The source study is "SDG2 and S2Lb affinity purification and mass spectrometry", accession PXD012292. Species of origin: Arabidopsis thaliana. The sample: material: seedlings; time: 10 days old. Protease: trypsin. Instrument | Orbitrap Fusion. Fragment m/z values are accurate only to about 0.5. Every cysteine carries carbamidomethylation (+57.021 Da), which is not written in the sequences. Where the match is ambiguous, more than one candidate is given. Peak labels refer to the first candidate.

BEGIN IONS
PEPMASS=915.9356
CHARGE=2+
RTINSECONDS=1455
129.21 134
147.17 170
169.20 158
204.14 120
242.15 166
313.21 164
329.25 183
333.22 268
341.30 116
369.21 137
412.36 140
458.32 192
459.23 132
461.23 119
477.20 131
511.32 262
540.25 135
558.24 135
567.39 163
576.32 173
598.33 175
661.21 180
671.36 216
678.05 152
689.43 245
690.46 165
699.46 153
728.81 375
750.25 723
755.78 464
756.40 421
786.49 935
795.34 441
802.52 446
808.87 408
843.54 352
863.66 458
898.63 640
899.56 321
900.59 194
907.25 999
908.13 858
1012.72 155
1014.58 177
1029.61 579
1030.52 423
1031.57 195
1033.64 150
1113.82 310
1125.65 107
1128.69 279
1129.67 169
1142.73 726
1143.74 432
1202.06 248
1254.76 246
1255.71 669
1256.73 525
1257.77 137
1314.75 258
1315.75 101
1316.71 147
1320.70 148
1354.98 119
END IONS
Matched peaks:
* 147.17 = y1
* 461.23 = y4
* 786.49 = y7
* 1029.61 = y9
* 1142.73 = y10
* 1255.71 = y11
* 1354.98 = y12
* 678.05 = y12++
* 477.20 = b5
* 576.32 = b6
* 802.52 = b8
* 129.21 = y1-H2O
* 558.24 = b6-H2O
* 671.36 = b7-H2O
* 333.22 = b3 or y3
* 689.43 = b7 or y6
* 750.25 = y14++ or b14++
* 1125.65 = b11-NH3 or y10-NH3
* 907.25 = parent-H2O++
* 1030.52 = y9 isotope
* 1143.74 = y10 isotope
Hits:
1) GCDGSVLLDKPNNQGEK, 99%
Modified residues: only the fixed ones | Calculated monoisotopic mass: 1829.8578 Da | Precursor error: -0.6 ppm | Matched intensity: 42% | Cleavages seen: 7 of 16 | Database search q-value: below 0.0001